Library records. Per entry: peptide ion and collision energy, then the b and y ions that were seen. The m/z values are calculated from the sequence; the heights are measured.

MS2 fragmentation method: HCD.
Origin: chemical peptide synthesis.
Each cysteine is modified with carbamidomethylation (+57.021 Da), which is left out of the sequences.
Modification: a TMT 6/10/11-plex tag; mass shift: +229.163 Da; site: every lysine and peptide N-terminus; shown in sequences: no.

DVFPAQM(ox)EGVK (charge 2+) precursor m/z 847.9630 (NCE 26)
345.197(26) "b1+";376.276(29) "y1+";444.266(45) "b2+";475.344(4) "y2+";532.366(23) "y3+";552.800(15) "y8++";591.334(100) "b3+";626.334(8) "y9++"
661.408(10) "y4+";688.387(4) "b4+";759.424(10) "b5+";808.444(8) "y5+";887.482(11) "b6+";936.502(5) "y6+";1007.539(4) "y7+";1034.518(3) "b7+"
1104.592(55) "y8+";1163.560(8) "b8+";1220.582(3) "b9+";1251.661(15) "y9+";1319.650(8) "b10+";1350.729(7) "y10+"

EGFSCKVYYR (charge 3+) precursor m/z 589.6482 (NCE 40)
175.119(99) "y1+";338.182(16) "y2+";359.213(26) "b1+";416.234(26) "b2+";479.290(5) "y5++";501.246(15) "y3+";559.305(10) "y6++";563.303(33) "b3+"
584.315(100) "b6++";600.314(14) "y4+";602.821(12) "y7++";633.849(51) "b7++";650.335(13) "b4+";704.866(47) "y9++";715.381(24) "b8++";796.913(25) "b9++"
810.365(12) "b5+";957.572(3) "y5+";1204.635(7) "y7+";1408.724(7) "y9+"

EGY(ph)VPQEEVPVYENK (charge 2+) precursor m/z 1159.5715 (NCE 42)
359.213(39) "b1+";376.276(49) "y1+";416.234(45) "b2+";490.319(31) "y2+";619.361(19) "y3+";659.264(100) "b3+";758.332(50) "b4+";782.425(25) "y4+"
881.493(3) "y5+";978.546(52) "y6+";983.444(7) "b6+";1077.614(6) "y7+";1112.486(8) "b7+";1206.657(2) "y8+";1241.529(8) "b8+";1335.699(3) "y9+"
1340.597(3) "b9+";1560.811(4) "y11+"

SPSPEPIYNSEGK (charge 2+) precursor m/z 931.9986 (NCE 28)
317.202(100) "b1+";376.276(11) "y1+";414.255(5) "b2+";433.297(42) "y2+";501.287(44) "b3+";562.340(9) "y3+";568.811(20) "y8++";649.372(17) "y4+"
681.859(32) "y10++";727.382(57) "b5+";763.415(22) "y5+";773.901(85) "y12++";926.478(33) "y6+";937.519(20) "b7+";1100.583(8) "b8+";1136.615(62) "y8+"
1214.625(5) "b9+";1362.710(32) "y10+";1430.700(13) "b11+";1449.742(6) "y11+";1546.795(50) "y12+"

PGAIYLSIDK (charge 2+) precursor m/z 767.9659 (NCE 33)
376.276(100) "y1+";384.244(10) "b2+";455.282(40) "b3+";491.303(20) "y2+";568.366(50) "b4+";691.419(30) "y4+";731.429(40) "b5+";804.503(20) "y5+"
844.513(20) "b6+";931.545(20) "b7+";967.566(40) "y6+";1080.650(20) "y7+";1159.656(40) "b9+"